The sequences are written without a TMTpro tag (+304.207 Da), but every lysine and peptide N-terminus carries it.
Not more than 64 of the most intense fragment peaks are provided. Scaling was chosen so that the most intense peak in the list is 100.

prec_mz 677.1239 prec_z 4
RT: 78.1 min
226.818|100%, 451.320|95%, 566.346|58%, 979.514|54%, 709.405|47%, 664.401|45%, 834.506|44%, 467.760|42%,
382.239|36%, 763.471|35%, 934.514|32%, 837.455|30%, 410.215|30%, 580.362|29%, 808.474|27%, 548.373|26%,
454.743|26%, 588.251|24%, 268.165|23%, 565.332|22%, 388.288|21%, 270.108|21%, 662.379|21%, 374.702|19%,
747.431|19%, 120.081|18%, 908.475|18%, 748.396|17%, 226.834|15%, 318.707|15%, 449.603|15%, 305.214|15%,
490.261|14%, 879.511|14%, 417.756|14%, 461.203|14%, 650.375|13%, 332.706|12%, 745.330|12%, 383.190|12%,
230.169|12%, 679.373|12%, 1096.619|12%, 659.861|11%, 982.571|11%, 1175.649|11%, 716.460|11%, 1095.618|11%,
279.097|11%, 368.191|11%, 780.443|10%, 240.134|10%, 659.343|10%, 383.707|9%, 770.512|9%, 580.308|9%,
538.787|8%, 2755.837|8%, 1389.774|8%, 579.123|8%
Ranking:
- W[Dioxidation]GVSAAAPVAAAAAGPAAAVEEK (0.90)
Mods: dioxidation on W1 | Monoisotopic mass: 2704.4681 Da | Precursor error: -0.6 ppm | Bonds covered: 9 of 22 | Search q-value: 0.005 | Protein match: Large ribosomal subunit protein bL12 (rplL, Q6MJ06) | Protein positions: 31-53 | Protein's organism: Bdellovibrio bacteriovorus | Residues whose order the peaks leave open: W1-G2, S4-A6, P8-A18
Labelled peaks:
ion	m/z
internal-AAP	240.13
internal-APV	268.17
cleaved tag	305.21
y1	451.32
b2	580.31
y2	580.36
b3	679.37
y3	709.41
b4-H2O	748.40
y4	808.47
y5	879.51
b6	908.48
b7	979.51

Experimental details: Proteolytic enzyme: trypsin. The instrument was Orbitrap Fusion Lumos.